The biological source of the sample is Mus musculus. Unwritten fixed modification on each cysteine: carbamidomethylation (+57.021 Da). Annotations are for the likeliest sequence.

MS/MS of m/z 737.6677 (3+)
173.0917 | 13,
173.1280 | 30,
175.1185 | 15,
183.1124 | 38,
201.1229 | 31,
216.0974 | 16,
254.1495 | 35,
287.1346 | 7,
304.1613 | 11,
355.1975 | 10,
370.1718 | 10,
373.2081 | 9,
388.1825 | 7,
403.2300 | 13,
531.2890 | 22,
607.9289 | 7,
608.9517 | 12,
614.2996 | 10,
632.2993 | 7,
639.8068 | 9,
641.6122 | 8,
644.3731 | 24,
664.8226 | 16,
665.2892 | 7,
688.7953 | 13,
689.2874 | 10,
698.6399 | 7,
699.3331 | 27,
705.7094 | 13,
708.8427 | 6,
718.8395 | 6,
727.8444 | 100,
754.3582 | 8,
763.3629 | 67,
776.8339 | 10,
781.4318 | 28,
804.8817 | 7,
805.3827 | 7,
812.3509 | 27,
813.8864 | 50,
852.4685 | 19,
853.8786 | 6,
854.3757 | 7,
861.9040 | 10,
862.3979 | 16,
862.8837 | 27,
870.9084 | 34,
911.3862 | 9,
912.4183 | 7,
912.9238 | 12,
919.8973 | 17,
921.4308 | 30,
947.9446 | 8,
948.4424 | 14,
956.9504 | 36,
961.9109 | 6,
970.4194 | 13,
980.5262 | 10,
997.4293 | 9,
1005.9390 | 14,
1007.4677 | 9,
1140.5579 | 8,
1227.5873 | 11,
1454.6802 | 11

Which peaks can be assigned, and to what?
y1 +R at 175.1185, y2 +E at 304.1613, y3 +V at 403.2300, y4 +Q at 531.2890, y5 +L at 644.3731, y6 +H at 781.4318, y7 +A at 852.4685, y8 +Q at 980.5262, y9 +C at 1140.5579, y10 +S at 1227.5873, y10^2 at 614.2996, y11^2 +T at 664.8226, y13^2 +GS[Phospho] at 776.8339, y14^2 +A at 812.3509, y16^2 +NT at 919.8973, y17^2 +T at 970.4194, y18^2 +A at 1005.9390, b2 +VT at 201.1229, b4 +AT at 373.2081, y2-NH3 at 287.1346, y13-H3PO4 at 1454.6802, y13-H3PO4^2 at 727.8444, y14-H3PO4^2 at 763.3629, y15-H3PO4^2 at 813.8864, y16-H3PO4^2 at 870.9084, y16-NH3^2 at 911.3862, y17-H3PO4^2 at 921.4308, y17-NH3^2 at 961.9109, y18-H3PO4^2 at 956.9504, y18-NH3^2 at 997.4293, y19-H3PO4^2 at 1007.4677, b2-H2O at 183.1124, b3-H2O at 254.1495, b4-H2O at 355.1975, b8-NH3 at 699.3331, a2 at 173.1280, int TA at 173.0917, int TN at 216.0974, int TATN at 388.1825

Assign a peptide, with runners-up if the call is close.
VTATNTAGS[Phospho]TSCQAHLQVER
Match confidence: 0.95
Alternative assignments: VTATNTAGST[Phospho]SCQAHLQVER - 0.05
Same sequence; the site is what is uncertain.

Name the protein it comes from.
Titin (Ttn, A2ASS6), residues 33656 to 33675.

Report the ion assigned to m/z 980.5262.
At m/z 980.5262 the ion is y8, which denotes the last 8 residues (QAHLQVER), charge 1+.